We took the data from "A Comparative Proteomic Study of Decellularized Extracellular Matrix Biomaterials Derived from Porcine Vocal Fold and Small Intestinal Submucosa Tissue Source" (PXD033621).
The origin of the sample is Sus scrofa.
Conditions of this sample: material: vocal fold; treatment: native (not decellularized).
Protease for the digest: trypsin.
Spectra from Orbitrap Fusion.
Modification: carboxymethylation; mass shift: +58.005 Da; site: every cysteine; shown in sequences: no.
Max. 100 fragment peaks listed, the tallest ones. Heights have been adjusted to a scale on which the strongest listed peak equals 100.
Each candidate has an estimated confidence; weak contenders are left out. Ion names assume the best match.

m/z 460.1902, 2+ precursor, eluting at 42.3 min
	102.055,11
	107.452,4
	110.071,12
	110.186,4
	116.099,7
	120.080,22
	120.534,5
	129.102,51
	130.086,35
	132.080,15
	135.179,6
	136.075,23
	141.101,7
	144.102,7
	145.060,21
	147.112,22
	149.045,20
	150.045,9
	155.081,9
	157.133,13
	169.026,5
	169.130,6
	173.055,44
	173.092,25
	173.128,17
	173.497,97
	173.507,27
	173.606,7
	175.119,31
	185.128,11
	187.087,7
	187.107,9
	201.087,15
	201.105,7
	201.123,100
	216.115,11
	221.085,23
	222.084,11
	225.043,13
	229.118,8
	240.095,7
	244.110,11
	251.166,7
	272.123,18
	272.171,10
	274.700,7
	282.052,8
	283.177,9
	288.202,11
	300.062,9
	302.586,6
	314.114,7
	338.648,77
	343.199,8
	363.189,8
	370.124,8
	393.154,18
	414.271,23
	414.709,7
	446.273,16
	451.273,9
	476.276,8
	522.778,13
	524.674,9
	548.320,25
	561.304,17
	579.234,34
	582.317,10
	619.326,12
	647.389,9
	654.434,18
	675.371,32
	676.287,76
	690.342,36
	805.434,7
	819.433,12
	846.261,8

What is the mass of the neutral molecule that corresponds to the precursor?
918.366 Da, obtained as 2 × (m/z − 1.00728).

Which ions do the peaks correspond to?
mz,ion
175.119,y1 +R
393.154,y3 +CG
579.234,y4 +W
676.287,y5 +P
338.648,y5++
173.055,b2 +DG
145.060,a2

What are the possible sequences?
DGAPWCGR
How sure: confident
Further peaks fit a co-eluting peptide: VGDVYIPR/2 at m/z 459.76, with b3 272.123, y2 272.171, y4 548.320, y5 647.389, y7 819.433